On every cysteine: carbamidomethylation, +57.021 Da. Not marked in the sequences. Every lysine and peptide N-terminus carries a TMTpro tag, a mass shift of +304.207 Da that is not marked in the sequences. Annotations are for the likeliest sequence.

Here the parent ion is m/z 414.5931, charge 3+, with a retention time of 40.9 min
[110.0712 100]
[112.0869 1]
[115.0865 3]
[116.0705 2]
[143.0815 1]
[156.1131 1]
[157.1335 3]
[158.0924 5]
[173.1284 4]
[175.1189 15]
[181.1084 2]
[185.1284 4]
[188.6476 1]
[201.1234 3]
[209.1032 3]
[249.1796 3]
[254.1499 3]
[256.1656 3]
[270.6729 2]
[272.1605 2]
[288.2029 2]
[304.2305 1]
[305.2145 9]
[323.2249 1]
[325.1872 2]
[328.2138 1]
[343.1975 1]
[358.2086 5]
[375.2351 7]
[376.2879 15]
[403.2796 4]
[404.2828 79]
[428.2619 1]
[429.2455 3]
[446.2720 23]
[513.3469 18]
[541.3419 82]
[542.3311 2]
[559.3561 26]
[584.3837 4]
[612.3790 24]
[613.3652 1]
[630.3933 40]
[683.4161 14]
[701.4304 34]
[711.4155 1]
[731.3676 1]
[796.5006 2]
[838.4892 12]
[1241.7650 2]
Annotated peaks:
175.1189 y1 +R
288.2029 y2 +L
375.2351 y3 +S
446.2720 y4 +A
559.3561 y5 +L
630.3933 y6 +A
701.4304 y7 +A
838.4892 y8 +H
404.2828 b1 +V
541.3419 b2 +H
612.3790 b3 +A
683.4161 b4 +A
796.5006 b5 +L
158.0924 y1-NH3
358.2086 y3-NH3
428.2619 y4-H2O
429.2455 y4-NH3
542.3311 y5-NH3
613.3652 y6-NH3
376.2879 a1
513.3469 a2
584.3837 a3
1241.7650 prec
115.0865 AA-CO internal
143.0815 AA internal
157.1335 AL-CO internal
173.1284 SL-CO internal
181.1084 HA-CO internal
185.1284 AL internal
201.1234 SL internal
209.1032 HA internal
254.1499 LAS-H2O internal
256.1656 AAL internal
272.1605 LAS internal
343.1975 ALAS internal
110.0712 immonium H
112.0869 immonium R-NH3
305.2145 tag ion
Rank 1: VHAALASLR - high
Modified residues: only the fixed ones | Intensity explained: 96% | Cleavages seen: 8 of 8 | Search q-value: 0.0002 | Taxon: Rattus norvegicus | Observed mass: 1240.757 Da | Order not fixed by the main ion series: none

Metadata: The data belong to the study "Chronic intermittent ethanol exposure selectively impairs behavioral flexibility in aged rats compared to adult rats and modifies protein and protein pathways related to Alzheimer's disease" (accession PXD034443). The sample material stems from Rattus norvegicus. The protease used was trypsin. The spectra were recorded on Q Exactive HF.